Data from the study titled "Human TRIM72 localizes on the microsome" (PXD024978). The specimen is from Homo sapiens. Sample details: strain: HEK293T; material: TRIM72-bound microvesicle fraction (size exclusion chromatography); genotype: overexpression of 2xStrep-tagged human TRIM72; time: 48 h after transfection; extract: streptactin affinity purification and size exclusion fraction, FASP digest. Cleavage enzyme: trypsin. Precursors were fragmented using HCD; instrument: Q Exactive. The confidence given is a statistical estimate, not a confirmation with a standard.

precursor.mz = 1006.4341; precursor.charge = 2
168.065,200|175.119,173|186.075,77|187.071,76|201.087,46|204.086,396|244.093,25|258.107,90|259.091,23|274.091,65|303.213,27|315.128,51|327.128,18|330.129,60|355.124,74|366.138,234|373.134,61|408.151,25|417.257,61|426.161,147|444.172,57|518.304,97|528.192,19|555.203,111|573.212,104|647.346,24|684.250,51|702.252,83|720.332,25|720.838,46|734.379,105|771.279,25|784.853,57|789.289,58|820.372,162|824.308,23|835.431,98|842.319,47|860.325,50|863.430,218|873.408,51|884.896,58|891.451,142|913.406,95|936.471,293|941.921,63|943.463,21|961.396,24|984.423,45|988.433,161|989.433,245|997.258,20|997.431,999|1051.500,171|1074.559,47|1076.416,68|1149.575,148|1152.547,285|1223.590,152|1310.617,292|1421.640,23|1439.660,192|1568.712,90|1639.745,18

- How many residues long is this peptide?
  Residue count: 19.

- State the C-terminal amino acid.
  R, arginine.

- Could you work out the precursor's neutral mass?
  The expression (m/z − 1.00728) × 2 evaluates to 2010.854 Da.

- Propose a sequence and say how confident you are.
  #1 EGGEAEESATDTTSETNKR (confidence 0.99)

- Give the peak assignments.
  175.12 = y1, 187.07 = b2, 201.09 = int. EA, 244.09 = b3, 258.11 = int. GEA, 259.09 = int. EE, 303.21 = y2, 315.13 = int. GGEA, 330.13 = int. EAE, 355.12 = b4-H2O, 373.13 = b4, 417.26 = y3, 426.16 = b5-H2O, 444.17 = b5, 518.30 = y4, 555.20 = b6-H2O, 573.21 = b6, 647.35 = y5, 684.25 = b7-H2O, 702.25 = b7, 720.33 = y13^2+, 734.38 = y6, 771.28 = b8-H2O, 784.85 = y14^2+, 789.29 = b8, 820.37 = y15^2+, 835.43 = y7, 842.32 = b9-H2O, 860.33 = b9, 884.90 = y16^2+, 913.41 = y17^2+, 936.47 = y8, 941.92 = y18^2+, 997.43 = p-H2O^2+, 1051.50 = y9, 1152.55 = y10, 1223.59 = y11, 1310.62 = y12, 1421.64 = y13-H2O, 1439.66 = y13, 1568.71 = y14, 1639.75 = y15

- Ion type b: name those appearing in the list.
  b2, b3, b4, b5, b6, b7, b8 and b9.

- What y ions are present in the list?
  y1, y2, y3, y4, y5, y6, y7, y8, y9, y10, y11, y12, y13, y14, y15, y16, y17 and y18.

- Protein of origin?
  Phosphoprotein associated with glycosphingolipid-enriched microdomains 1 (PAG1, Q9NWQ8), residues 275 to 293.

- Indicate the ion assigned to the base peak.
  Ion: p-H2O^2+. m/z: 997.431. Corresponds to the whole peptide after loss of water.